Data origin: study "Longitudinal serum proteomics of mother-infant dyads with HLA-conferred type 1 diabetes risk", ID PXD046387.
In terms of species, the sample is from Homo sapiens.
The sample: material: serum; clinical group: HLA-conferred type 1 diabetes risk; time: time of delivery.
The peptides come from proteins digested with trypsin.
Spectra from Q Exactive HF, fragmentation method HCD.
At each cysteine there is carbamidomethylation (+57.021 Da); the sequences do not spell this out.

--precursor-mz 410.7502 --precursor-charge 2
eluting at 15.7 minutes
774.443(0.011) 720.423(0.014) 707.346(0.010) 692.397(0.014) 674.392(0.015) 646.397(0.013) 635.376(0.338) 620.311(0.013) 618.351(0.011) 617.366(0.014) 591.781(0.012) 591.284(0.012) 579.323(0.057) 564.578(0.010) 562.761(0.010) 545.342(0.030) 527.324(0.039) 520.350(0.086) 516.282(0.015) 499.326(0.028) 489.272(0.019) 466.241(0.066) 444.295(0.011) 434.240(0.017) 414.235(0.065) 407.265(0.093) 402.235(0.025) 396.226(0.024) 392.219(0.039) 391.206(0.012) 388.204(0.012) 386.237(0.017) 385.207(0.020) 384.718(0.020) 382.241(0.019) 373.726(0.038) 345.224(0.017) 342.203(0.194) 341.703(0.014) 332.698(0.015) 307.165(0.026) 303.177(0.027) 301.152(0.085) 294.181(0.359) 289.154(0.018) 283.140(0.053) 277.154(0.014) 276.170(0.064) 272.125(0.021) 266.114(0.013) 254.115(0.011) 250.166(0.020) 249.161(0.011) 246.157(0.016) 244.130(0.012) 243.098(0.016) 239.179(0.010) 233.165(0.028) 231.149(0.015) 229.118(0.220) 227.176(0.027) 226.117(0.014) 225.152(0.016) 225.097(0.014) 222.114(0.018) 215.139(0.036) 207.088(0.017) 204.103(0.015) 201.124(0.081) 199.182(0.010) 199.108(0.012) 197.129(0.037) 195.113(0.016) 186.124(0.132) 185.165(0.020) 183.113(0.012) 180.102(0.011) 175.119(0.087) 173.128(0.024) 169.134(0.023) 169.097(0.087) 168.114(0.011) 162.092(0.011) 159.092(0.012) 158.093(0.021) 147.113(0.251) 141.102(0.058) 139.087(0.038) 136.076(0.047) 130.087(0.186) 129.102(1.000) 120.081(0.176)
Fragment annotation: 120.081 immonium F; 129.102 y1-H2O; 130.087 y1-NH3; 147.113 y1; 168.114 b2-H2O; 169.097 b2-NH3; 186.124 b2; 199.108 b4-NH3++; 199.182 int(LL-CO); 201.124 int(DL-CO); 227.176 int(LL); 229.118 int(DL); 244.130 int(KD); 276.170 y2-H2O; 277.154 y2-NH3; 283.140 b3-H2O; 294.181 y2; 301.152 b3; 342.203 int(DLL); 373.726 y6-NH3++; 382.241 y6++; 386.237 a4; 396.226 b4-H2O; 402.235 precursor-NH3++; 407.265 y3; 414.235 b4; 489.272 int(DLLF); 499.326 a5; 520.350 y4; 527.324 b5; 617.366 y5-H2O; 618.351 y5-NH3; 635.376 y5; 646.397 a6; 674.392 b6
Matches:
  GKDLLFK, very high, 99%
Modified residues: none
Monoisotopic mass: 819.4854 Da
Precursor error: +0.5 ppm
Share of listed intensity explained: 76%
Precursor neutral mass: 819.486 Da
Specificity: one end was not made by the enzyme